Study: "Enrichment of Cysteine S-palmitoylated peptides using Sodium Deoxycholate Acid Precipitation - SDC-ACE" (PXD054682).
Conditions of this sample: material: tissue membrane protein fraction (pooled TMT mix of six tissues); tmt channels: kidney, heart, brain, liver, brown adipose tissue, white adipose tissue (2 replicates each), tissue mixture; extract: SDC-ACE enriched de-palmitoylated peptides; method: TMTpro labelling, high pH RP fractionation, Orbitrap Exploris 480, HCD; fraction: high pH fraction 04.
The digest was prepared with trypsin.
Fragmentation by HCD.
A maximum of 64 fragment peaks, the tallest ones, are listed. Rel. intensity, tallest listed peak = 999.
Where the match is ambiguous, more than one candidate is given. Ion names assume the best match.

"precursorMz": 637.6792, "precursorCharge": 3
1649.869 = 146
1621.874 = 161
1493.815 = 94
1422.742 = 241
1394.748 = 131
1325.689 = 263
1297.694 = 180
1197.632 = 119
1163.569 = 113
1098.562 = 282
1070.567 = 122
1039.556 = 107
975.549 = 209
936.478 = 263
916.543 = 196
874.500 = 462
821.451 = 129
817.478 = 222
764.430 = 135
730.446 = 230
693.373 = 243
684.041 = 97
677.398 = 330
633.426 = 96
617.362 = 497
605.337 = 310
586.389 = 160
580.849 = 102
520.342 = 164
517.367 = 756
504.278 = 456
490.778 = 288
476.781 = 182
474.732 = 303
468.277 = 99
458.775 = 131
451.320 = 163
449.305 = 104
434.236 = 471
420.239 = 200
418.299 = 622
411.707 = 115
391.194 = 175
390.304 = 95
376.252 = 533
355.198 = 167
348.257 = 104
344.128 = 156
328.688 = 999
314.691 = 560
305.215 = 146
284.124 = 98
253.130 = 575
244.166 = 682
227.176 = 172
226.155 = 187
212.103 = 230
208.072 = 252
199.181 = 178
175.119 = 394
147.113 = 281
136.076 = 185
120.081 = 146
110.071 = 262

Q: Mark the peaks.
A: y1 at 175.119, y3 at 391.194, y4 at 504.278, y5 at 617.362, y6 at 730.446, y7 at 817.478, y8 at 874.500, y9 at 975.549, b1 at 418.299, b2 at 517.367, b3 at 677.398, b4 at 764.430, b5 at 821.451, b6 at 936.478, b13 at 1621.874, b9-18 at 1163.569, a1 at 390.304, tag ion at 305.215

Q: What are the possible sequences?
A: [TMTpro]-LVC[Carbamidomethyl]SGDTGSLILTDR
How sure: 0.99
Alternative assignments: n/a

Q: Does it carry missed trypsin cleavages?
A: It has none.

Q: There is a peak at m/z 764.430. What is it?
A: m/z: 764.430 | Ion: b4 | Description: the first 4 residues (LVCS), charge 1+